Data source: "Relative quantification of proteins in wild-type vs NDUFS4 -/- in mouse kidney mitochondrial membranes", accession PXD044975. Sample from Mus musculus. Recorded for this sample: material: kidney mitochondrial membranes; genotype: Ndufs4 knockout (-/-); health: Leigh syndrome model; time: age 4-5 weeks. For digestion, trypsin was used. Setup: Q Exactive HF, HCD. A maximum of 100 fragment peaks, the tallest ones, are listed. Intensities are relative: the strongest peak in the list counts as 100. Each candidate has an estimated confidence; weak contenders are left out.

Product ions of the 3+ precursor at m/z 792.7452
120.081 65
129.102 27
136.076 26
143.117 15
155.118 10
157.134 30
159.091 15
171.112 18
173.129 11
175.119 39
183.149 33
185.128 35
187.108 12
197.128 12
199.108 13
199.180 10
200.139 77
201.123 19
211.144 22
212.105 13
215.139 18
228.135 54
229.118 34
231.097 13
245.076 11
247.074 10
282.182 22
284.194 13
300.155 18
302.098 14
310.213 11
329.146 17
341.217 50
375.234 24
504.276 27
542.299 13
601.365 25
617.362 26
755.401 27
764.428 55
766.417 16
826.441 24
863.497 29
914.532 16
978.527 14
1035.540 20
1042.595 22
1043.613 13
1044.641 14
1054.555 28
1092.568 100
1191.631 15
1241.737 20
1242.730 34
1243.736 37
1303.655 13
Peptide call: LAGSGGVNVAIDMVGGDVFLESLR
Confidence: confident
Other candidates: none
Modifications: none; Backbone bonds with an ion: 14 of 23; Protein: Quinone oxidoreductase-like protein 2 (Cryzl2, Q3UNZ8); Protein positions: 228-251; Protein's organism: Mus musculus; Precursor neutral mass: 2375.214 Da; Order not shown by the fragments: L1-A2, G3-V9, I11-D12, S22-L23
Identified fragments: [(175.119, "y1+"), (375.234, "y3+"), (504.276, "y4+"), (617.362, "y5+"), (764.428, "y6+"), (863.497, "y7+"), (978.527, "y8+"), (1035.540, "y9+"), (1092.568, "y10+"), (1191.631, "y11+"), (185.128, "b2+"), (755.401, "b9+"), (826.441, "b10+"), (1054.555, "b12+"), (157.134, "a2+"), (143.117, "internal-VA-CO"), (171.112, "internal-VA"), (173.129, "internal-SL-CO"), (201.123, "internal-SL"), (229.118, "internal-ID"), (247.074, "internal-DM"), (284.194, "internal-VAI"), (300.155, "internal-AID"), (329.146, "internal-VGGD"), (120.081, "imm F")]